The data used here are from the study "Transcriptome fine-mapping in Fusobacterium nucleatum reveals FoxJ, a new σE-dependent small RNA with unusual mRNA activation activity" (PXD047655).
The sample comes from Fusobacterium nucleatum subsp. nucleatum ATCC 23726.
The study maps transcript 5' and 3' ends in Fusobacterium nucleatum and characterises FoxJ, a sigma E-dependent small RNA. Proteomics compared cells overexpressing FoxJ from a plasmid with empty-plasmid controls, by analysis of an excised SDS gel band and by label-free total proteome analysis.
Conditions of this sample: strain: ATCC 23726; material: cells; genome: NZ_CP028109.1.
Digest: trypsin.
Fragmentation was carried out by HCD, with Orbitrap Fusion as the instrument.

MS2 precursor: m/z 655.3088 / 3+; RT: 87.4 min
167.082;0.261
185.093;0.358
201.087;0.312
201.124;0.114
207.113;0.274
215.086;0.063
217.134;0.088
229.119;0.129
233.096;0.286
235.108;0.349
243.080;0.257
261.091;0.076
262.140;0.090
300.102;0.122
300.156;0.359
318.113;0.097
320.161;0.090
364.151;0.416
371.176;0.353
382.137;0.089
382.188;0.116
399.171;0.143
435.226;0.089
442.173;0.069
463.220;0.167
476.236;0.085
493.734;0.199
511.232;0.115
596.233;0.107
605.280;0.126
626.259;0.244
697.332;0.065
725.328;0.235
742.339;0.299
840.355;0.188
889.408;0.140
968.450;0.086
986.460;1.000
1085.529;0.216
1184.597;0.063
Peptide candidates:
1. EMGVYAEVVPFHEDVDK (0.99)
Mods: none
Elemental formula: C88H130N20O29S
Explained intensity: 79%
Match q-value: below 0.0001
Source protein: GMP synthase [glutamine-hydrolyzing] (guaA, Q8RDR4)
Precursor neutral mass: 1962.905 Da
Labelled peaks: 262.140 = y2 | 476.236 = y4 | 605.280 = y5 | 742.339 = y6 | 889.408 = y7 | 986.460 = y8 | 493.734 = y8²⁺ | 1085.529 = y9 | 1184.597 = y10 | 261.091 = b2 | 318.113 = b3 | 968.450 = y8-H2O | 243.080 = b2-H2O | 300.102 = b3-H2O | 399.171 = b4-H2O | 233.096 = a2 | 201.087 = int AE | 201.124 = int EV-CO | 207.113 = int YA-CO | 229.119 = int EV | 235.108 = int YA | 300.156 = int AEV | 320.161 = int GVY | 364.151 = int YAE | 382.137 = int HED | 382.188 = int PFH | 463.220 = int VYAE | 511.232 = int PFHE | 626.259 = int PFHED | 725.328 = int PFHEDV